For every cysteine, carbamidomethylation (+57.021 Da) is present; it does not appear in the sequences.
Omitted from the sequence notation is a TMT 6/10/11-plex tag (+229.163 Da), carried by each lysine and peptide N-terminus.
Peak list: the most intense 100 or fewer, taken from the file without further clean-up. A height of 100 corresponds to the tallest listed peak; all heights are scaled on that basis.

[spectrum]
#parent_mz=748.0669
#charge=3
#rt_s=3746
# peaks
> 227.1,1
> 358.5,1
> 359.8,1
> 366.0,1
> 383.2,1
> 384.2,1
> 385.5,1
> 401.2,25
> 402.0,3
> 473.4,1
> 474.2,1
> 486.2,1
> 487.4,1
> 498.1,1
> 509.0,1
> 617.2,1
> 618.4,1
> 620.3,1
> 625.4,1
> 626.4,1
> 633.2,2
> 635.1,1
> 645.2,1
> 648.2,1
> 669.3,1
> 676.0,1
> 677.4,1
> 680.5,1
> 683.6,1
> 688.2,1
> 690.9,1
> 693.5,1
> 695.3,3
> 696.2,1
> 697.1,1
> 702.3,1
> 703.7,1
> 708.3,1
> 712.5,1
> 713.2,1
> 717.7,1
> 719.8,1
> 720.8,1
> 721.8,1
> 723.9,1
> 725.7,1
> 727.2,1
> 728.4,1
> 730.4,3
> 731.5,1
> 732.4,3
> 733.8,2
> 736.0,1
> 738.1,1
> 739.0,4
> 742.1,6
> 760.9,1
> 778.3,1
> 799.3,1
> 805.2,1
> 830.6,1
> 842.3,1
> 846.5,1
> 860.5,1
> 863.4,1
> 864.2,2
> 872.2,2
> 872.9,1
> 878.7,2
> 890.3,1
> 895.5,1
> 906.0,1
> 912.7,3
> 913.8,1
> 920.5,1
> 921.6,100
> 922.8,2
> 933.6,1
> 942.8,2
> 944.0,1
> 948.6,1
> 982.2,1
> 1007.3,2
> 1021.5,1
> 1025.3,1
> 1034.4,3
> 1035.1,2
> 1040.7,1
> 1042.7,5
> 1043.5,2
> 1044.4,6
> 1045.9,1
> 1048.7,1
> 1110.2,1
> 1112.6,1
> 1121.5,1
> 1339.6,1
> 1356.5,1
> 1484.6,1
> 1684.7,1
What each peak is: 401.2 y3 | 402.0 y3 isotope | 732.4 b4 | 742.1 parent-H2O+++ | 912.7 b12-H2O++ | 921.6 b12++
Possible identities:
  QQFVQSSSTFKDPER 0.99
Modifications: only the fixed ones; Theoretical neutral mass: 2241.1795 Da; Bond coverage: 2 of 14; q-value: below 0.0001; Protein's organism: Mus musculus

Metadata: Organism of origin: Mus musculus. Peptides were produced with trypsin as the protease. The technique used to fragment the peptides was CID. Fragment tolerance: 0.5 m/z.